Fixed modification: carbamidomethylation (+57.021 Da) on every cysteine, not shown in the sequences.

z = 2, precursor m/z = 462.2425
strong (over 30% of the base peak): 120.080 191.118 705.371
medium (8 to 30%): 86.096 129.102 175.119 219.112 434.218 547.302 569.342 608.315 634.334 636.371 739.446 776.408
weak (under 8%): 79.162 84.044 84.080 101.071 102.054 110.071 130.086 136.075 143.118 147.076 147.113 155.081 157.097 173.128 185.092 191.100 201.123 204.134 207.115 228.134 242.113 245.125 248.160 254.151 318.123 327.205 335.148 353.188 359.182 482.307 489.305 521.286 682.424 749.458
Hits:
- FAASLVCR: 0.99
Modifications: only the fixed ones; Formula: C40H66N12O11S; Monoisotopic mass: 922.4695 Da; Backbone bonds with an ion: 7 of 7; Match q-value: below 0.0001; From protein: Uncharacterized protein (TGME49_235420, S8GE84); Taxon: Toxoplasma gondii; Measured neutral mass: 922.470 Da
Marked peaks: 86.096 -> imm(L/I), 120.080 -> imm(F), 173.128 -> SL-CO internal, 175.119 -> y1, 191.118 -> a2, 201.123 -> SL internal, 219.112 -> b2, 318.123 -> y2-NH3, 335.148 -> y2, 353.188 -> y6(2+), 434.218 -> y3, 547.302 -> y4, 634.334 -> y5, 705.371 -> y6, 776.408 -> y7
Another precursor seems to contribute: SPGLSPPLR, 2+, precursor 462.27. Ions: 185.092 -> b2, 242.113 -> b3, 482.307 -> y4, 569.342 -> y5, 682.424 -> y6, 739.446 -> y7

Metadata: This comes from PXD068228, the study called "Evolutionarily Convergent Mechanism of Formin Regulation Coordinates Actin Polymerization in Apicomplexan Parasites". Origin (species): Toxoplasma gondii ME49. Sample conditions: strain: ME49; extract: in-gel tryptic digest. The digestion used trypsin. The spectra were recorded on Orbitrap Eclipse.